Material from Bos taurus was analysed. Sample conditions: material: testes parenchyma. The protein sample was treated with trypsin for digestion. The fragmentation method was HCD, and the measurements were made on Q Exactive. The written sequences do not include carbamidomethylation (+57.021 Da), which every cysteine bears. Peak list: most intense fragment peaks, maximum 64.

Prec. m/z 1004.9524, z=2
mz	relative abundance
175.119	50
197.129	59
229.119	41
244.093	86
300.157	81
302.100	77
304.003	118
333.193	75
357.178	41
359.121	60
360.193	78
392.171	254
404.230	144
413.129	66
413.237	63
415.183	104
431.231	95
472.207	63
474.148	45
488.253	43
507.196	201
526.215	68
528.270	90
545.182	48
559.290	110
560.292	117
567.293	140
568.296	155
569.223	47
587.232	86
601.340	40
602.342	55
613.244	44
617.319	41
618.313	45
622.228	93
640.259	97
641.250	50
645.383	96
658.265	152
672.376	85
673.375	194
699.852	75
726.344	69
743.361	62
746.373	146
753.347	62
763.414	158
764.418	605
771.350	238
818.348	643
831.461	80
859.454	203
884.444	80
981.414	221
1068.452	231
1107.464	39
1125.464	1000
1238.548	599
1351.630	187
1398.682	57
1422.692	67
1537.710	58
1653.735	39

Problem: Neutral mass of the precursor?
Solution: 2007.890 Da, from (m/z − 1.00728) × 2.

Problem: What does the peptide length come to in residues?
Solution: Residues: 18.

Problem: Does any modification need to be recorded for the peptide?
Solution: No reportable modification.

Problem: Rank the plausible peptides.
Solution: LDQDDALLGSYPVDDGCR
Posterior probability: 0.99

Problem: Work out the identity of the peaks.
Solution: y1+ 175.119, y3+ 392.171, y4+ 507.196, y5+ 622.228, y7+ 818.348, y8+ 981.414, y9+ 1068.452, y10+ 1125.464, y11+ 1238.548, y12+ 1351.630, y13+ 1422.692, y14+ 1537.710, b2+ 229.119, b3+ 357.178, b4+ 472.207, b5+ 587.232, b6+ 658.265, b7+ 771.350, b8+ 884.444, y9-NH3++ 526.215, y10-H2O+ 1107.464, b5-H2O+ 569.223, b6-H2O+ 640.259, b6-NH3+ 641.250, b7-H2O+ 753.347, a7+ 743.361, internal PV 197.129, internal DQ 244.093, internal DAL 300.157, internal DDA 302.100, internal DQD 359.121, internal YPV 360.193, internal DALL 413.237, internal DDAL 415.183, internal DQDD 474.148

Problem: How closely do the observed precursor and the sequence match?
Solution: A theoretical m/z of 1004.9495 puts the error at +2.9 ppm.

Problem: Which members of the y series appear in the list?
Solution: y1, y3, y4, y5, y7, y8, y9, y10, y11, y12, y13 and y14.

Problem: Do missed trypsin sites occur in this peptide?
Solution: None were missed.